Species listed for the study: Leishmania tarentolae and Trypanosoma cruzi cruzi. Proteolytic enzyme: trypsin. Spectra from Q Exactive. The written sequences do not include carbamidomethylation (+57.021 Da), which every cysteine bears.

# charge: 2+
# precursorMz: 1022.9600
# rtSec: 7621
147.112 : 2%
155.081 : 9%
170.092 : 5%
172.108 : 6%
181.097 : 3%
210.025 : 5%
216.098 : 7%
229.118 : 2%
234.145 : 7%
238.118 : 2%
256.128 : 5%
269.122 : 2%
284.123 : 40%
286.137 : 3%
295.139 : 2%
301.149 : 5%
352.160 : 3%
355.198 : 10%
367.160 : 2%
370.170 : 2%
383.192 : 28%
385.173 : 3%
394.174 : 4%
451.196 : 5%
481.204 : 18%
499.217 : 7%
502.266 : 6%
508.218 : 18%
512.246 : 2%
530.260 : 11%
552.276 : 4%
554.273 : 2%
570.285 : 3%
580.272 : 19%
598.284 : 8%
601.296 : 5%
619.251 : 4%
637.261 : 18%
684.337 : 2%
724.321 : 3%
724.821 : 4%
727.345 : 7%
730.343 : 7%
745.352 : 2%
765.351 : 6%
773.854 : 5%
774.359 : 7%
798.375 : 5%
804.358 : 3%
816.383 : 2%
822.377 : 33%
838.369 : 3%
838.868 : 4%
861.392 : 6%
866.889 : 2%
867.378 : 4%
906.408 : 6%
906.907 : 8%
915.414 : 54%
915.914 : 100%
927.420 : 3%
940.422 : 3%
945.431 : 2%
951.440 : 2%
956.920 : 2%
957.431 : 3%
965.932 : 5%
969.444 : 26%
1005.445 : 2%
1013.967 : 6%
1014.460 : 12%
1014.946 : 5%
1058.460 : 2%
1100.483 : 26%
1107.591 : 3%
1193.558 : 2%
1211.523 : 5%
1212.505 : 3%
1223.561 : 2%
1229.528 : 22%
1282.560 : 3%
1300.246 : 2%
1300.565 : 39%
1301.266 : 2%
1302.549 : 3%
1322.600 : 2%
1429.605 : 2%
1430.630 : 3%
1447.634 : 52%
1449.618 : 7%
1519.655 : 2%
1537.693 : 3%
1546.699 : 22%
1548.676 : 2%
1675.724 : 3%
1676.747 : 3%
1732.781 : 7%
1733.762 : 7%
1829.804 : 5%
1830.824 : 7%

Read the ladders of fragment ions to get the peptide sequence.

The precursor ion at m/z 1022.9600 carries charge 2+, so its neutral mass is 2043.905 Da.

We read the y series from the C-terminus, starting from water plus a proton (19.018):
y1 147.112: +128.094 = K
y2 234.145: +87.033 = S
y3 394.174: +160.029 = C(+57.02)
y4 451.196: +57.022 = G
y5 508.218: +57.022 = G
y6 637.261: +129.043 = E
y7 765.351: +128.090 = K
y8 822.377: +57.026 = G
y9 969.444: +147.067 = F
y10 1100.483: +131.039 = M
y11 1229.528: +129.045 = E
y12 1300.565: +71.037 = A
y13 1447.634: +147.069 = F
y14 1546.699: +99.065 = V
y15 1675.724: +129.025 = E
y17 1829.804: +154.080 = possibly G + P
Beyond the last y ion, up to the whole peptide (MH+): 215.11 = possibly K + S, or N + T, or Q + S

Stepping through the b ions from the N-terminus, beginning from a proton (1.007):
b ion 216.098: +215.091 = possibly N + T, or Q + S
b ion 370.170: +154.072 = possibly G + P
b ion 499.217: +129.047 = E
b ion 598.284: +99.067 = V
b ion 745.352: +147.068 = F
b ion 816.383: +71.031 = A
b ion 945.431: +129.048 = E
b ion 1537.693: +592.262 = an unresolved gap

So far the sequence reads <215.091><154.072>EVFAEMFGKEGGCSK, with masses in place of the unread parts.

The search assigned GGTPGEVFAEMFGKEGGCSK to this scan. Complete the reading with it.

- GGT: calculated 215.091, observed 215.091
- PG: calculated 154.074, observed 154.072
The whole peptide comes to 2043.903 Da, against 2043.905 measured.

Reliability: 0.99
Ions assigned:
- 147.112: y1
- 155.081: int(PG)
- 216.098: b3
- 229.118: int(EV)
- 234.145: y2
- 238.118: int(GTP-H2O)
- 256.128: int(GTP)
- 284.123: int(PGE)
- 286.137: int(GEV)
- 295.139: b4-H2O
- 352.160: b5-H2O
- 370.170: b5
- 383.192: int(PGEV)
- 385.173: int(TPGE)
- 394.174: y3
- 451.196: y4
- 481.204: b6-H2O
- 499.217: b6
- 508.218: y5
- 530.260: int(PGEVF)
- 570.285: a7
- 580.272: b7-H2O
- 598.284: b7
- 601.296: int(PGEVFA)
- 619.251: y6-H2O
- 637.261: y6
- 724.321: y13²⁺
- 724.821: y13²⁺ 13C
- 727.345: b8-H2O
- 745.352: b8
- 765.351: y7
- 773.854: y14²⁺
- 774.359: y14²⁺ 13C
- 798.375: b9-H2O
- 804.358: y8-H2O
- 816.383: b9
- 822.377: y8
- 838.369: y15²⁺
- 838.868: y15²⁺ 13C
- 866.889: y16²⁺
- 906.907: y17-NH3²⁺
- 915.414: y17²⁺
- 915.914: y17²⁺ 13C
- 927.420: b10-H2O
- 945.431: b10
- 951.440: y9-H2O
- 956.920: y18-H2O²⁺
- 957.431: y18-NH3²⁺
- 965.932: y18²⁺
- 969.444: y9
- 1058.460: b11-H2O
- 1100.483: y10
- 1211.523: y11-H2O
- 1212.505: y11-NH3
- 1229.528: y11
- 1282.560: y12-H2O
- 1300.565: y12
- 1447.634: y13
- 1537.693: b15
- 1546.699: y14
- 1675.724: y15
- 1732.781: y16
- 1829.804: y17